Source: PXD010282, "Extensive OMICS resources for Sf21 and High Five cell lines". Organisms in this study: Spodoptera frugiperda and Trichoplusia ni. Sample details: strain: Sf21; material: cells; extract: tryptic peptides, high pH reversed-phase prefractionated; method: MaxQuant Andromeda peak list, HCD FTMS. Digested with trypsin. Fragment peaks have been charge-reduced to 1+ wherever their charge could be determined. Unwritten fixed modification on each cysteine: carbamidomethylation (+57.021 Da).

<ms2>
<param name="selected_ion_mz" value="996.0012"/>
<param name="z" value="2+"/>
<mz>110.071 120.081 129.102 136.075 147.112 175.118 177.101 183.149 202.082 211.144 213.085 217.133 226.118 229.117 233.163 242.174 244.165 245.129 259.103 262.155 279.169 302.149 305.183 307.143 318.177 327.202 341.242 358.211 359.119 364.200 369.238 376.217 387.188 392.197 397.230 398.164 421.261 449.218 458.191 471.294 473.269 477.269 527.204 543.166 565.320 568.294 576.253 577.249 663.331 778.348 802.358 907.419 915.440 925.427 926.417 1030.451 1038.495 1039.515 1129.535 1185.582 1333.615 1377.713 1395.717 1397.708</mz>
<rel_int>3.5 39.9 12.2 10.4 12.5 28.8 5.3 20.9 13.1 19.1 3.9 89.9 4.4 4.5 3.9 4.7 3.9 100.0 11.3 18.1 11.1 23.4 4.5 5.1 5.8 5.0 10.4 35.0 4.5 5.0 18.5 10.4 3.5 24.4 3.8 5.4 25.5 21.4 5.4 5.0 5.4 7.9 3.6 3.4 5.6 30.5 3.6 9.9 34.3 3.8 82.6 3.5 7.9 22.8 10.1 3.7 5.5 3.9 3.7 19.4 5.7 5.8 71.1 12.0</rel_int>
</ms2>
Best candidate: GFPFFPIFIFDGETAGTK, probability 99%
PTMs: none | Calculated monoisotopic mass: 1989.9877 Da | Mass error: +0.1 ppm | Explained intensity: 36% | Cleavages seen: 12 of 17 | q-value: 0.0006 | Precursor neutral mass: 1989.988 Da | Stretches of unproven order: G1-P3, P6-I7, G12-E13, G16-T17
Peak assignments: 147.11 y(1) +K; 305.18 y(3) +GT; 376.22 y(4) +A; 477.27 y(5) +T; 663.33 y(7) +GE; 778.35 y(8) +D; 925.43 y(9) +F; 1038.50 y(10) +I; 1185.58 y(11) +F; 1395.72 y(13) +PI; 302.15 b(3) +GFP; 449.22 b(4) +F; 129.10 y(1)-18; 358.21 y(4)-18; 907.42 y(9)-18; 1377.71 y(13)-18; 177.10 a(2); 392.20 FPF internal; 471.29 PIFI internal; 120.08 immonium F